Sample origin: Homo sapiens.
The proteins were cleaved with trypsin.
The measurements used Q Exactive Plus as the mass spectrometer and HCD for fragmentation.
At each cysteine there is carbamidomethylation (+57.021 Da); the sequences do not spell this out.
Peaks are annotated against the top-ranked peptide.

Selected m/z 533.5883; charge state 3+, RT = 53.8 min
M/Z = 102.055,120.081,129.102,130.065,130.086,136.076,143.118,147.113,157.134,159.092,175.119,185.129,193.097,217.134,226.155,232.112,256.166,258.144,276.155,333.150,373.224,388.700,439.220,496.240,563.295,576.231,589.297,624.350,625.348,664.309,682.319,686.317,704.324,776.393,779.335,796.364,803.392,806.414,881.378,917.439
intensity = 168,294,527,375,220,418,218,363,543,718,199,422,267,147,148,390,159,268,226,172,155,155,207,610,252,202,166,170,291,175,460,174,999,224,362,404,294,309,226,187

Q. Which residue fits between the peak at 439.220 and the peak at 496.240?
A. A residue mass of 57.021, that of glycine (G), matches the observed gap of 57.020.

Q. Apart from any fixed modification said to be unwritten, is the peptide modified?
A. The answer is no.

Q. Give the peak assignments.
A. 102.055 = E immonium; 120.081 = F immonium; 129.102 = y1-H2O; 130.086 = y1-NH3; 136.076 = Y immonium; 147.113 = y1; 159.092 = W immonium; 226.155 = b2; 258.144 = y2-H2O; 276.155 = y2; 333.150 = y5-NH3++; 373.224 = b3; 439.220 = y3; 496.240 = y4; 576.231 = internal PFSED; 589.297 = b5; 664.309 = y5-H2O; 682.319 = y5; 686.317 = b6-H2O; 704.324 = b6; 779.335 = y6-NH3; 796.364 = y6; 803.392 = b7; 917.439 = b8

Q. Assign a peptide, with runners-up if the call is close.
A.
  KPFSEDVNWGYEK: 99%

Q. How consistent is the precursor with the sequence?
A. With a calculated m/z of 533.5877, the error comes to +1.1 ppm.

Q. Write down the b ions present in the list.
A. b2, b3, b5, b6, b7 and b8.

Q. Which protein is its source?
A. Secretogranin-1 (CHGB, P05060), residues 574 to 586.